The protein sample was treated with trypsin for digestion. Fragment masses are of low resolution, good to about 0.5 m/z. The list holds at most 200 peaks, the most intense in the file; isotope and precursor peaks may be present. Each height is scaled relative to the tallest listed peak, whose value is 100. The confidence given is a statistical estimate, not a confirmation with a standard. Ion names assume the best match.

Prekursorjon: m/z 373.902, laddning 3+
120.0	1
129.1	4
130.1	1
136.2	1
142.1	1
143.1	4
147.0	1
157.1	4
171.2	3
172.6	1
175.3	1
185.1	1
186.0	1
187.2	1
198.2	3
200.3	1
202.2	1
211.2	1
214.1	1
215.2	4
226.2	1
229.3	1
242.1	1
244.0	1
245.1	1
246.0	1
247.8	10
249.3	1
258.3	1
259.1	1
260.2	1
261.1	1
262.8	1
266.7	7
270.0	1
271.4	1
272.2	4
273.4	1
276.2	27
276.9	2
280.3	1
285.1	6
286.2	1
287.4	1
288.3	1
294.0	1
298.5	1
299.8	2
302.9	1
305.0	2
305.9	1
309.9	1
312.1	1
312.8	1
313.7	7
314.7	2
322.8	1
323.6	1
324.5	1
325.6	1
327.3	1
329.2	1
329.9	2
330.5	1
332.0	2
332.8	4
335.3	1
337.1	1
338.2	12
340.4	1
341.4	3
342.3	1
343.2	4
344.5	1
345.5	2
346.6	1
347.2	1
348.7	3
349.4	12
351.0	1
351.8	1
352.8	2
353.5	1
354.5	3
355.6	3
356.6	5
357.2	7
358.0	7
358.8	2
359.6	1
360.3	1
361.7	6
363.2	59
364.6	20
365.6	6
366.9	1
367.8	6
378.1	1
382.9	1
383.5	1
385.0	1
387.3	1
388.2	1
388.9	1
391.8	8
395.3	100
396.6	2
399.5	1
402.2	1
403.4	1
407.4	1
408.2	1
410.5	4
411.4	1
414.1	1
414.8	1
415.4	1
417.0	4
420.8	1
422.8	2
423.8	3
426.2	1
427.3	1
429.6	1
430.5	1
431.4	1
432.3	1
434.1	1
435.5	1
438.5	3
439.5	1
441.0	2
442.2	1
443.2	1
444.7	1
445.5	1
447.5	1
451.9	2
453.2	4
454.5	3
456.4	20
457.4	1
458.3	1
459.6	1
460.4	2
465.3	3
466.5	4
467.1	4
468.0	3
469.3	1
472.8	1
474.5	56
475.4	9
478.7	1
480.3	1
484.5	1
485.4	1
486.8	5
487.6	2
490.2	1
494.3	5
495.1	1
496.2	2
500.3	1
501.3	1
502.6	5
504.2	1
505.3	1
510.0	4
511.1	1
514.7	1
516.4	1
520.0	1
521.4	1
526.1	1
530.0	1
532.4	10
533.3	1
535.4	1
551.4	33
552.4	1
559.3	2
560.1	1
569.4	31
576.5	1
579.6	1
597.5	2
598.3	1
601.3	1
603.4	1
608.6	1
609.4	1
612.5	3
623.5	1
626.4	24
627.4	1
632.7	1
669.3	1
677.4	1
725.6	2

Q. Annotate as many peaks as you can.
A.
338.2 → y2 +YR
395.3 → y3 +G
494.3 → y4 +V
247.8 → y4++
551.4 → y5 +G
276.2 → y5++
332.8 → y6++ +I
343.2 → b3 +KLT
456.4 → b4 +L
569.4 → b5 +I
626.4 → b6 +G
313.7 → b6++
363.2 → b7++ +V
391.8 → b8++ +G
457.4 → b4 13C
495.1 → y4 13C
552.4 → y5 13C
627.4 → b6 13C

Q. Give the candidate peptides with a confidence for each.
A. KLTLIGVGYR
Reliability: 0.99
Competing matches: none in contention

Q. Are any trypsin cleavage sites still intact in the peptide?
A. 1 (after K1).

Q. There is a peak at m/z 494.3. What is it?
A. You are looking at y4 at m/z 494.3, which corresponds to the last 4 residues (VGYR), charge 1+.

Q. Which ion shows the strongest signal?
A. For m/z 395.3, the assignment is y3: the last 3 residues (GYR), charge 1+.